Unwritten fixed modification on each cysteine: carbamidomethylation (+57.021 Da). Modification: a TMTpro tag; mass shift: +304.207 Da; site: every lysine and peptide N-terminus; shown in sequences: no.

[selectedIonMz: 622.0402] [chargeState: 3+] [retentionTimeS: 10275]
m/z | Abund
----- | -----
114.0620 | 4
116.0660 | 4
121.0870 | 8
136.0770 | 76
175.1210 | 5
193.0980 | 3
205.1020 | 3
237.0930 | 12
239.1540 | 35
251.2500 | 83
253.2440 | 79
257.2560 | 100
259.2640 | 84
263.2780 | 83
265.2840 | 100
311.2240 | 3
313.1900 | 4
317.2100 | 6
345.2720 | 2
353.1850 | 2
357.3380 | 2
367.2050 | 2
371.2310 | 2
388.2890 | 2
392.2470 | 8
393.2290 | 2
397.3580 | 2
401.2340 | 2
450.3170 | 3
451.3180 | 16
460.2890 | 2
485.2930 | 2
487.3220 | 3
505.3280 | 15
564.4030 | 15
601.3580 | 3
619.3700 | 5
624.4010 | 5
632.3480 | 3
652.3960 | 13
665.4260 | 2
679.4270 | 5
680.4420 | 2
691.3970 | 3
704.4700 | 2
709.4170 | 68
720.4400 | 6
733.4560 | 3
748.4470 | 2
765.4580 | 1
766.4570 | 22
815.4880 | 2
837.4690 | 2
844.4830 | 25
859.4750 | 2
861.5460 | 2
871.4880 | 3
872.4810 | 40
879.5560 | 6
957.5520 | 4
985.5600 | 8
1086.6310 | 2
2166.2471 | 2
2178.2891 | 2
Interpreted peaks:
- 451.3180: y1
- 564.4030: y2
- 679.4270: y3
- 766.4570: y4
- 392.2470: b1
- 505.3280: b2
- 652.3960: b3
- 709.4170: b4
- 872.4810: b5
- 985.5600: b6
- 748.4470: y4-18
- 487.3220: b2-18
- 624.4010: a3
- 844.4830: a5
- 136.0770: immonium Y
Best match: SLFGYLLSDLK
Certainty: 99%
Formula: C76[13C]14H144N14[15N]4O23
Monoisotopic mass: 1863.1003 Da
Matched intensity: 32%
Protein match: Fructose-2,6-bisphosphatase TIGAR (Tigar, G3GUK0)
Location: 202-212
Protein's organism: Cricetulus griseus
Precursor neutral mass: 1863.099 Da
Order not shown by the fragments: none

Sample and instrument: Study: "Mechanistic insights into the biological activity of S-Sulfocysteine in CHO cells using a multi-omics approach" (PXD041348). The sample was taken from Cricetulus griseus. The sample: run type: fraction series; strain: CHO-K1 GS; material: cells; extract: tryptic peptides, high pH reversed-phase fraction; fraction: fraction 4. Digestion of the proteins employed trypsin. Tandem mass spectra were obtained on timsTOF Pro.